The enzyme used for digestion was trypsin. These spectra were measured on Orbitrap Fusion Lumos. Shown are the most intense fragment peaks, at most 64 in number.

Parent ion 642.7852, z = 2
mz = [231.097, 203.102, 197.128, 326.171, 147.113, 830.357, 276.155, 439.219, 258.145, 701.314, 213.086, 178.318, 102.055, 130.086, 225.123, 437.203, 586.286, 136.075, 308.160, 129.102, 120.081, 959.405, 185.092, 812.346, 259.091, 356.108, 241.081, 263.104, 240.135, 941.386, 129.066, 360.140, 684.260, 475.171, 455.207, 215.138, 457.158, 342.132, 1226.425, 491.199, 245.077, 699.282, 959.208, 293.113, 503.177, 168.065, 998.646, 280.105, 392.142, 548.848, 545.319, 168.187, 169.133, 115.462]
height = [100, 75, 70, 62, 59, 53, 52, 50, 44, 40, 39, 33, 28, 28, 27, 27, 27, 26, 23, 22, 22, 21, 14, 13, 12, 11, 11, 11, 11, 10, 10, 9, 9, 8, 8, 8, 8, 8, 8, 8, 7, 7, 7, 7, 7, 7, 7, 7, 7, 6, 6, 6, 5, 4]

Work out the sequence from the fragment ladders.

The uncharged mass of the precursor at m/z 642.7852 (2+) is 1283.556 Da.

We read the y series from the C-terminus, starting from water plus a proton (19.018):
y1 147.113: +128.095 = K
y2 276.155: +129.042 = E
y3 439.219: +163.064 = Y
y4 586.286: +147.067 = F
y5 701.314: +115.028 = D
y6 830.357: +129.043 = E
y7 959.405: +129.048 = E
The gap from the last y ion to the whole peptide (MH+) is 325.16, which corresponds to residues not identified by this step

The b series goes from the N-terminus, and its starting value is a proton (1.007):
b? 225.123: +224.116 = residues not identified by this step
b? 326.171: +101.048 = T
b? 699.282: +373.111 = residues not identified by this step

Putting the steps together: [224.116 Da]TEEDFYEK. This is not a full sequence.

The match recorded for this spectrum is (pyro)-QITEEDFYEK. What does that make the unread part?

- (pyro)-QI: calculated 224.116, observed 224.116
The peptide's calculated mass is 1283.556 Da.

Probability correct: 99%
Peak labels: 147.11 y1, 276.16 y2, 439.22 y3, 586.29 y4, 701.31 y5, 830.36 y6, 959.41 y7, 225.12 b2, 326.17 b3, 699.28 b6, 129.10 y1-H2O, 130.09 y1-NH3, 258.15 y2-H2O, 812.35 y6-H2O, 941.39 y7-H2O, 308.16 b3-H2O, 437.20 b4-H2O, 197.13 a2, 203.10 TE-CO internal, 213.09 TE-H2O internal, 215.14 IT internal, 231.10 TE internal, 241.08 EE-H2O internal, 245.08 ED internal, 259.09 EE internal, 263.10 DF internal, 293.11 YE internal, 342.13 TEE-H2O internal, 360.14 TEE internal, 392.14 EDF internal, 102.06 immonium E, 120.08 immonium F, 136.08 immonium Y